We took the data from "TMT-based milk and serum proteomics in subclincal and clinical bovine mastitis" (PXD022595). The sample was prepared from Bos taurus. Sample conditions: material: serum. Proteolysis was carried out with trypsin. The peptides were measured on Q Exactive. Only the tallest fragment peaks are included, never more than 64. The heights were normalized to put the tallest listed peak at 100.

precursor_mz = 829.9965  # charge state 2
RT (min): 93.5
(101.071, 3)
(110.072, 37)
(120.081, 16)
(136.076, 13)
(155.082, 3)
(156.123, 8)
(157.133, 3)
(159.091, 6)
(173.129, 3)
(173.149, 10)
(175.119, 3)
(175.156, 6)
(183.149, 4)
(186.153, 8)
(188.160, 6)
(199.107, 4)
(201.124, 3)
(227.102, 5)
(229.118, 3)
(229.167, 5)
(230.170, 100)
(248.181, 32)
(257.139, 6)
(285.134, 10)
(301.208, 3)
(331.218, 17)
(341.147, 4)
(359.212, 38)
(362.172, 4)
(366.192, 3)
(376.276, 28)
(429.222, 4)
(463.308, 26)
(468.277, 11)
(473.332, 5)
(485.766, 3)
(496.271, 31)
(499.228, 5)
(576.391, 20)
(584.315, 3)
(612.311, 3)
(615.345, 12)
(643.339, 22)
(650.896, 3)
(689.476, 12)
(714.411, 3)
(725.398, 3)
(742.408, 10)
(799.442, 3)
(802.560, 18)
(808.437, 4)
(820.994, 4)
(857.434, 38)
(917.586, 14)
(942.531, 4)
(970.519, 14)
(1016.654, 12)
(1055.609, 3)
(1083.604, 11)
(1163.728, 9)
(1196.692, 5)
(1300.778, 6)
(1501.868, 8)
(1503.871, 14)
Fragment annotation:
110.072,immonium H
120.081,immonium F
173.129,int(LS-CO)
201.124,int(LS)
229.118,int(DL)
230.170,whole tag
257.139,int(HF-CO)
285.134,int(HF)
331.218,a1
359.212,b1
362.172,int(FVD)
376.276,y1
429.222,b5^2+
463.308,y2
468.277,a2
485.766,b6^2+
496.271,b2
499.228,int(HFVD)
576.391,y3
615.345,a3
643.339,b3
650.896,y9^2+
689.476,y4
714.411,a4
742.408,b4
802.560,y5
820.994,parent-H2O^2+
857.434,b5
917.586,y6
942.531,a6
970.519,b6
1016.654,y7
1055.609,a7
1083.604,b7
1163.728,y8
1196.692,b8
1300.778,y9
Shortlist:
1. [TMT6plex]-EHFVDLLLSK[TMT6plex] [firm, 99%]
Modified residues: a TMT 6/10/11-plex tag on the N-terminus and a TMT 6/10/11-plex tag on K10 | Formula: C72[13C]8H129N15[15N]2O20 | Precursor mass error: -1.5 ppm | Intensity explained: 77% | Bond coverage: 9 of 9 | Order not shown by the fragments: none